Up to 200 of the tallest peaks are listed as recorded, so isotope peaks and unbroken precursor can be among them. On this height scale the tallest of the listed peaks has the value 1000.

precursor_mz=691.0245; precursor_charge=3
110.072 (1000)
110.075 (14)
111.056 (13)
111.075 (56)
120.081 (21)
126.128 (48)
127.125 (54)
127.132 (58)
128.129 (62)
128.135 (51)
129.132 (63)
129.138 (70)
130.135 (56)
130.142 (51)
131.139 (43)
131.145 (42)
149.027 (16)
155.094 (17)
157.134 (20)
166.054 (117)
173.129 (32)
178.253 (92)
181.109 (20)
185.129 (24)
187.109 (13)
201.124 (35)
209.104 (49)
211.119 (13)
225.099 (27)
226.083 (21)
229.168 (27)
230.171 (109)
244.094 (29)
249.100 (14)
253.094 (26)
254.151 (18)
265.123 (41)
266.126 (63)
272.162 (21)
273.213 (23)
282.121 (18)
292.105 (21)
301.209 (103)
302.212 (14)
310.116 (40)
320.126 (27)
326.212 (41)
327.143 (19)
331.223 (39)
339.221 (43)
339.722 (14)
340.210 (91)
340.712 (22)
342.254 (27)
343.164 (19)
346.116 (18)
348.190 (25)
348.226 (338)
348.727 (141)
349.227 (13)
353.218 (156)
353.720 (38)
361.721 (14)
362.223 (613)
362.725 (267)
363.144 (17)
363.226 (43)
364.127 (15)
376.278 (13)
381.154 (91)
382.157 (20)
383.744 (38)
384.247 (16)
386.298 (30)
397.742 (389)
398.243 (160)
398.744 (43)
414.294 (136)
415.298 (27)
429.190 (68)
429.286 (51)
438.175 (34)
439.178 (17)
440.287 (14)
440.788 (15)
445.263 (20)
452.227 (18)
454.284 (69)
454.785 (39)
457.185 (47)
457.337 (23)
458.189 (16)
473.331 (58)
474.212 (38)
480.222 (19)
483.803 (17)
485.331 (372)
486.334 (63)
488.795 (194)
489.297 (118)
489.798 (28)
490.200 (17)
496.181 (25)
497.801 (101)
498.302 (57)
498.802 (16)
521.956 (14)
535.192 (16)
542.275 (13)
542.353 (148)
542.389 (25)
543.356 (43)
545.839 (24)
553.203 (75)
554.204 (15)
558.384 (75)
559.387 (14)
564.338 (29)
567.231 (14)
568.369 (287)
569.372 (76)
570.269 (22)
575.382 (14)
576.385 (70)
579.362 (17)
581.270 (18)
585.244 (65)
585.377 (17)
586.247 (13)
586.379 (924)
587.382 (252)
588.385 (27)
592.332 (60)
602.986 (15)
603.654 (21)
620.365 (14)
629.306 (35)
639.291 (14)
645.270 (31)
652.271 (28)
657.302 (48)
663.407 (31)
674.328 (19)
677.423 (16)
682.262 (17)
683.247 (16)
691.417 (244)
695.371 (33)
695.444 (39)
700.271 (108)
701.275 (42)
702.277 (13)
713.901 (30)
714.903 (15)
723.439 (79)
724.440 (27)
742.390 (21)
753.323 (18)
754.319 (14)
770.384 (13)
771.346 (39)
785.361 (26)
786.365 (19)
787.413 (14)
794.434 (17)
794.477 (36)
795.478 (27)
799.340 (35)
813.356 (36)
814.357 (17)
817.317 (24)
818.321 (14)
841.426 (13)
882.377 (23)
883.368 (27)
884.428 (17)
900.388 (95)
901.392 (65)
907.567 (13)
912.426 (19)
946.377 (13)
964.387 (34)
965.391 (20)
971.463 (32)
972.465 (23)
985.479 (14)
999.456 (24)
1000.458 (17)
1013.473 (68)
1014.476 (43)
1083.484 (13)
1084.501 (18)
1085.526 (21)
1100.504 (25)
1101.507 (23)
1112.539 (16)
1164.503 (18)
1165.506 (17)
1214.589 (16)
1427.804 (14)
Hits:
1. (tmt)-ALATHALSIFGDHQDVM(ox) - near certain, 98%
Formula: C88[13C]4H144N23[15N]O28S
Calculated mass: 2070.0407 Da
Bonds covered: 13 of 16
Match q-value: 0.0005
Protein: Pyruvate:ferredoxin oxidoreductase (Dhaf_0054, B8FY18)
Protein positions: 114-130
Termini: one end was not made by the enzyme
Order not fixed by the main ion series: G11-D12, H13-D15
Ion assignments:
- 110.072: Imm-H
- 111.075: Imm-H isotope
- 120.081: Imm-F
- 126.128: reporter ion
- 127.125: reporter ion
- 127.132: reporter ion
- 128.129: reporter ion
- 128.135: reporter ion
- 129.132: reporter ion
- 129.138: reporter ion
- 130.135: reporter ion
- 130.142: reporter ion
- 131.139: reporter ion
- 131.145: reporter ion
- 157.134: internal-LA-CO
- 166.054: y1+
- 181.109: internal-HA-CO
- 185.129: internal-LA
- 201.124: y2-CH4SO+
- 209.104: internal-HA
- 225.099: internal-DH-CO
- 230.171: whole tag
- 244.094: internal-QD
- 253.094: internal-DH
- 254.151: internal-ALS-H2O
- 265.123: y2+
- 266.126: internal-HQ
- 272.162: internal-ALS
- 273.213: a1+
- 301.209: b1+
- 302.212: b1+ isotope
- 310.116: internal-GDH
- 320.126: internal-FGD
- 343.164: internal-QDV
- 353.218: b5-H2O++
- 353.720: b5-H2O++ isotope
- 362.223: b5++
- 362.725: b5++ isotope
- 363.226: b5++ 2nd isotope
- 381.154: internal-DHQ
- 382.157: internal-DHQ isotope
- 386.298: a2+
- 397.742: b6++
- 398.243: b6++ isotope
- 398.744: b6++ 2nd isotope
- 414.294: b2+
- 415.298: b2+ isotope
- 438.175: internal-GDHQ
- 439.178: internal-GDHQ isotope
- 454.284: b7++
- 454.785: b7++ isotope
- 457.185: internal-FGDH
- 457.337: a3+
- 458.189: internal-FGDH isotope
- 480.222: internal-HQDV
- 485.331: b3+
- 486.334: b3+ isotope
- 488.795: b8-H2O++
- 489.297: b8-H2O++ isotope
- 489.798: b8-H2O++ 2nd isotope
- 490.200: y4-H2O+
- 496.181: internal-DHQD
- 497.801: b8++
- 498.302: b8++ isotope
- 498.802: b8++ 2nd isotope
- 558.384: a4+
- 559.387: a4+ isotope
- 568.369: b4-H2O+
- 569.372: b4-H2O+ isotope
- 581.270: y5-CH4SO+
- 586.379: b4+
- 587.382: b4+ isotope
- 588.385: b4+ 2nd isotope
- 645.270: y5+
- 695.444: a5+
- 713.901: b12++
- 723.439: b5+
- 724.440: b5+ isotope
- 753.323: y7-CH4SO+
- 785.361: y14-NH3++
- 794.477: b6+
- 795.478: b6+ isotope
- 817.317: y7+
- 818.321: y7+ isotope
- 900.388: y8-CH4SO+
- 901.392: y8-CH4SO+ isotope
- 907.567: b7+
- 946.377: y8-H2O+
- 964.387: y8+
- 965.391: y8+ isotope
- 1013.473: y9-CH4SO+
- 1014.476: y9-CH4SO+ isotope
- 1100.504: y10-CH4SO+
- 1101.507: y10-CH4SO+ isotope
- 1164.503: y10+
- 1165.506: y10+ isotope

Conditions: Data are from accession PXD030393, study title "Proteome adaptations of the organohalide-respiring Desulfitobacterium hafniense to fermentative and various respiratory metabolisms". Source species: Desulfitobacterium hafniense DCB-2. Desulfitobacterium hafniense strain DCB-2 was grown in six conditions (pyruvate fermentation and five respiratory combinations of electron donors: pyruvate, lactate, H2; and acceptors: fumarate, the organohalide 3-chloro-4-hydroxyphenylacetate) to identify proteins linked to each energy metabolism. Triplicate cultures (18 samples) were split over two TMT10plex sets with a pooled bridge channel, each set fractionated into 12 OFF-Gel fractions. Cleaved with trypsin. The peptide ions were fragmented by HCD; the mass spectrometer was Orbitrap Fusion Lumos.